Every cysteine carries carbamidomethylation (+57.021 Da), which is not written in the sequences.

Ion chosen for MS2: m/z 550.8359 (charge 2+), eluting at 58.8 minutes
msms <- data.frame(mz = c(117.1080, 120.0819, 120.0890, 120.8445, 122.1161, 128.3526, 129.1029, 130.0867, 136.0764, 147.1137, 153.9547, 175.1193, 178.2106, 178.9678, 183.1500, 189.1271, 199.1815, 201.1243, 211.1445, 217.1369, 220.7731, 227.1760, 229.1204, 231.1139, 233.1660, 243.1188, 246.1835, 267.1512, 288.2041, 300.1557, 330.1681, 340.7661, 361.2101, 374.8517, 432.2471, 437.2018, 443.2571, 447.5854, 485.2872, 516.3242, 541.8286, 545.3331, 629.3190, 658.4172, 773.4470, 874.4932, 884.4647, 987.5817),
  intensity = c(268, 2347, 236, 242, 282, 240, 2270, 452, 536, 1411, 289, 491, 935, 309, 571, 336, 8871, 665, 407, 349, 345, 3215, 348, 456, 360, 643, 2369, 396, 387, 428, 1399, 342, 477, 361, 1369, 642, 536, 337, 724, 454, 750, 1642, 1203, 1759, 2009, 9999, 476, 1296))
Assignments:
* 147.1137 = y1
* 246.1835 = y2
* 361.2101 = y3
* 432.2471 = y4
* 545.3331 = y5
* 658.4172 = y6
* 773.4470 = y7
* 874.4932 = y8
* 987.5817 = y9
* 227.1760 = b2
* 443.2571 = b4
* 129.1029 = y1-H2O
* 130.0867 = y1-NH3
* 485.2872 = y9-H2O^2
* 199.1815 = a2
* 541.8286 = p-H2O^2
* 201.1243 = int(DI-CO)
* 229.1204 = int(DI)
* 300.1557 = int(LAD)
* 330.1681 = int(LTD)
Putative peptide: LLTDILADVK (firm, 99%)
Chemical formula: C50H89N11O16 | Monoisotopic mass: 1099.6489 Da | Mass error: +7.6 ppm | Share of listed intensity explained: 75% | Bonds covered: 9 of 9 | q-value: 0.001 | Observed mass: 1099.657 Da | Specificity: one end was not made by the enzyme

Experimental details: Experimental condition: run type: standard; material: synthetic tryptic peptide pool. Spectra were recorded on Orbitrap Fusion ETD using HCD fragmentation. Sample: chemically synthesised peptides.